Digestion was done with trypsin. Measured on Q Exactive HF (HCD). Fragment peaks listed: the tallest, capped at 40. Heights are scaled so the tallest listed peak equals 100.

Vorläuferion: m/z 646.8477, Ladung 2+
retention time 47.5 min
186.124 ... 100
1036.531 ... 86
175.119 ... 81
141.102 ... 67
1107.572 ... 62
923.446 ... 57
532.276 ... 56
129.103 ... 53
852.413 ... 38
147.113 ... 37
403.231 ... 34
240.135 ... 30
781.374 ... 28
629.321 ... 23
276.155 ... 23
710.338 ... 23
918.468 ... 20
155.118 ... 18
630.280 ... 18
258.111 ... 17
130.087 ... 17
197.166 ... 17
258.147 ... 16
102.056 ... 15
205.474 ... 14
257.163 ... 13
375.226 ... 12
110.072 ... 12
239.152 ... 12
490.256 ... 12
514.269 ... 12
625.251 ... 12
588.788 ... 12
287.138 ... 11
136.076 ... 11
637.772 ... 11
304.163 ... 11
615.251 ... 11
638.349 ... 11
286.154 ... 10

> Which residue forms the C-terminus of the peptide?
K, lysine.

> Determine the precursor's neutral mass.
1291.681 Da, from (m/z − 1.00728) × 2.

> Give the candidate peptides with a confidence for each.
(+57.02)-KALAAAGYDVEK
Confidence: fairly high

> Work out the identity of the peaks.
102.056 imm. E, 129.103 y1-H2O, 130.087 y1-NH3, 136.076 imm. Y, 147.113 y1, 186.124 b1, 239.152 b2-H2O, 240.135 b2-NH3, 257.163 b2, 258.147 y2-H2O, 276.155 y2, 375.226 y3, 490.256 y4, 710.338 y6, 781.374 y7, 852.413 y8, 918.468 b9, 923.446 y9, 1036.531 y10, 1107.572 y11